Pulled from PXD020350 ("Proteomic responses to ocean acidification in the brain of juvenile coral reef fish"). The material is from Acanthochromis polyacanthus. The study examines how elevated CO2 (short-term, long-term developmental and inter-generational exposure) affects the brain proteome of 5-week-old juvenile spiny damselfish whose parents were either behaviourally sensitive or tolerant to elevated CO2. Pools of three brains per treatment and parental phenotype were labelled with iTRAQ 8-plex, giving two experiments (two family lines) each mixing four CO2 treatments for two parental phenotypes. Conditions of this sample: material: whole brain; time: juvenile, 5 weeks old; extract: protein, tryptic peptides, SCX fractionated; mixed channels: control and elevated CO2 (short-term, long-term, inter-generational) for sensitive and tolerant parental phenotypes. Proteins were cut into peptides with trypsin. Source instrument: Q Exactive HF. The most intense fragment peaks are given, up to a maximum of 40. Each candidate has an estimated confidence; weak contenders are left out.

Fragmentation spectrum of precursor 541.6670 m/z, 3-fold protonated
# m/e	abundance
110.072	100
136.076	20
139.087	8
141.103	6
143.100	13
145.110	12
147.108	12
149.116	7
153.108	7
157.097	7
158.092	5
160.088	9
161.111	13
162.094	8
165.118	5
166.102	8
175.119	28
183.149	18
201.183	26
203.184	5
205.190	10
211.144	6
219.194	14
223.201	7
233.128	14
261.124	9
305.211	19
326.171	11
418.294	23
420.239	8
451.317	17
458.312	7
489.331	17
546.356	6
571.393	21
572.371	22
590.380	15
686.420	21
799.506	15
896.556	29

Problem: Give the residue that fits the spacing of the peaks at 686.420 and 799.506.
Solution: It works out to 113.086, which fits leucine or isoleucine (L/I) (residue mass 113.084).

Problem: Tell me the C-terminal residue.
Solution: Arginine, i.e. R.

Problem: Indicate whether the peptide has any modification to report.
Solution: Yes, it carries an iTRAQ 8-plex tag on the N-terminus.

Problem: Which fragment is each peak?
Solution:
ion	m/z
y1	175.119
y4	458.312
y5	571.393
y6	686.420
y7	799.506
y8	896.556
b1	418.294
b2	489.331
b3	590.380
y1-NH3	158.092
b3-H2O	572.371
internal PL-CO	183.149
internal PL	211.144
internal PLD	326.171
Imm-H	110.072
whole tag	305.211

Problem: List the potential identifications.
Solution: [+304.2054]-IATHPLDLAVLR
Match confidence: 99%
Next best: none in contention

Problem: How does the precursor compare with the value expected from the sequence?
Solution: By calculation the m/z is 541.6680, which means an error of -1.9 ppm.

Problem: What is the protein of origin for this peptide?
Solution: Bromodomain adjacent to zinc finger domain, 2A (A0A3Q1EFQ3), residues 2369 to 2380 (not unique: other genes encoding it, 1).

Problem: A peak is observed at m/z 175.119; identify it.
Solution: What appears at m/z 175.119 is y1, namely the last residue (R), charge 1+.